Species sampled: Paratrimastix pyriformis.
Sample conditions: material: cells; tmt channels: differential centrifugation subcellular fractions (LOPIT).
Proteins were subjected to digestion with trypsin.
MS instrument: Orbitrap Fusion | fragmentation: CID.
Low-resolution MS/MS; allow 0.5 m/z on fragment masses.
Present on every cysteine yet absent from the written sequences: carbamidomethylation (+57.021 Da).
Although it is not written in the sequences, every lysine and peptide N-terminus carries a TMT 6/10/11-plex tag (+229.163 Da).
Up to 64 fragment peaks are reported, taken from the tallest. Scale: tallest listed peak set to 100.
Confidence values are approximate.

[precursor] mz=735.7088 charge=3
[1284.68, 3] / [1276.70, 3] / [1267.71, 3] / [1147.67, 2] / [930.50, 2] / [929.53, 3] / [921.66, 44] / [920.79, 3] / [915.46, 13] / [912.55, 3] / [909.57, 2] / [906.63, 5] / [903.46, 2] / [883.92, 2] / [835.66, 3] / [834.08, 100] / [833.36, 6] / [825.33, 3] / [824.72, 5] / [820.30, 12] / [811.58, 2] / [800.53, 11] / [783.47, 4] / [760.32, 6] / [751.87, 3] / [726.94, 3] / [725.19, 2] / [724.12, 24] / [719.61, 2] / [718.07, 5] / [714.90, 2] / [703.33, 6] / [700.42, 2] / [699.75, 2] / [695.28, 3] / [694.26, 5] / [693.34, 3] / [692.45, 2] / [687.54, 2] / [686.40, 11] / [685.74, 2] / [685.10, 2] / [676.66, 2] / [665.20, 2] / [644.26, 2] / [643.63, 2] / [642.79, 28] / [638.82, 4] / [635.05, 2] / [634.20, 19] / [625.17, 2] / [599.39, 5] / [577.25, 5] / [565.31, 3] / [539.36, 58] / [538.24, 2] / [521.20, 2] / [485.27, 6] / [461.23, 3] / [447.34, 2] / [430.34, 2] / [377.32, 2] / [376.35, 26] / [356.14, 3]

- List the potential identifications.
  SIFDQTPEEENFYK (secure)

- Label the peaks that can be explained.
  376.35 = y1, 377.32 = y1 13C, 430.34 = b2, 539.36 = y2, 577.25 = b3, 634.20 = y8-H2O++ or y8-NH3++, 638.82 = b9++, 642.79 = y8++, 686.40 = y3, 687.54 = y3 13C, 692.45 = b4, 693.34 = y9++, 703.33 = b10++, 783.47 = y4-NH3, 800.53 = y4, 820.30 = b5, 834.08 = b12++, 903.46 = b6-H2O, 912.55 = y5-NH3, 915.46 = b13++, 921.66 = b6, 929.53 = y5, 930.50 = y5 13C, 1147.67 = b8, 1276.70 = b9, 1284.68 = y8